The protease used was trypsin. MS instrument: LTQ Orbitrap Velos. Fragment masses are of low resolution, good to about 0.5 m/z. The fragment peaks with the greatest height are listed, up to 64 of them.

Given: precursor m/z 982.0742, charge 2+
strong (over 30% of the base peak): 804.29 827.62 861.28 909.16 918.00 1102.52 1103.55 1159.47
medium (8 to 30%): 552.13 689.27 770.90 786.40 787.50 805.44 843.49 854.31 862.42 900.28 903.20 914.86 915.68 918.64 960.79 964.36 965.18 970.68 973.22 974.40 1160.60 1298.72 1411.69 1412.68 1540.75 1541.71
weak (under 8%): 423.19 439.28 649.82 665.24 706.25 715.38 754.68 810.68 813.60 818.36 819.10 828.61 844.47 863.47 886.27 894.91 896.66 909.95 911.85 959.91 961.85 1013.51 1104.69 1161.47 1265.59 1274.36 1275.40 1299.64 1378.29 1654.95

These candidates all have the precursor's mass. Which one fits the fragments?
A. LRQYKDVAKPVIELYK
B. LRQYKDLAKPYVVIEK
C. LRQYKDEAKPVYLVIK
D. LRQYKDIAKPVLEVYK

Best fit: A
The counts of b and y ions that match are 19 for A, 8 for B, 7 for C and 7 for D.

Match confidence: near certain
Ion assignments:
* 423.19 = y_3
* 552.13 = y_4
* 665.24 = y_5
* 861.28 = y_7
* 1159.47 = y_10
* 689.27 = b_5
* 804.29 = b_6
* 974.40 = b_8
* 1102.52 = b_9
* 1298.72 = b_11
* 649.82 = b_11++
* 1411.69 = b_12
* 706.25 = b_12++
* 1540.75 = b_13
* 770.90 = b_13++
* 827.62 = b_14++
* 909.16 = b_15++
* 786.40 = b_6-H2O
* 886.27 = b_7-NH3
* 973.22 = prec-H2O++
* 787.50 = b_6-H2O isotope
* 805.44 = b_6 isotope
* 862.42 = y_7 isotope
* 1103.55 = b_9 isotope
* 1160.60 = y_10 isotope
* 1299.64 = b_11 isotope
* 1412.68 = b_12 isotope